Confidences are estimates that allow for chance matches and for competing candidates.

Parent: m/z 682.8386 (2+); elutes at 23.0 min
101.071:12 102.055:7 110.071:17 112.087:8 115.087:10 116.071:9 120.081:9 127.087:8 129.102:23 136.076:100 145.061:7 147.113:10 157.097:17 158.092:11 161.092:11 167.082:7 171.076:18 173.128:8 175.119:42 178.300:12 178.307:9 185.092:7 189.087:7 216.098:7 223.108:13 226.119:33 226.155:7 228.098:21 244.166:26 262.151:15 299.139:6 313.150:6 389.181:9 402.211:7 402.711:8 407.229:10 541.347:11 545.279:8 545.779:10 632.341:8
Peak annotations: 101.071 Q immonium; 102.055 E immonium; 129.102 y1-H2O; 136.076 Y immonium; 147.113 y1; 161.092 a2; 171.076 b2-H2O; 189.087 b2; 216.098 int(SGA); 226.155 y2-H2O; 228.098 b3-H2O; 244.166 y2; 313.150 int(SPQ); 389.181 int(PQY); 407.229 y3; 632.341 y5
Candidate peptides:
1. TSGASIESPQYPK (very likely, 90%)
Precursor mass error: +0.5 ppm
Matched intensity: 49%
Bond coverage: 5 of 12
From protein: Uncharacterized protein (O3P69_007592, A0AAW0V0L1)
Location: 209-221
Observed mass: 1363.663 Da

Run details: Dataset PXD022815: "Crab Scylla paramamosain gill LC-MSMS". Organism(s): Scylla paramamosain. Enzymatic digestion was performed using trypsin. Instrument: Orbitrap Fusion Lumos (fragmentation by HCD).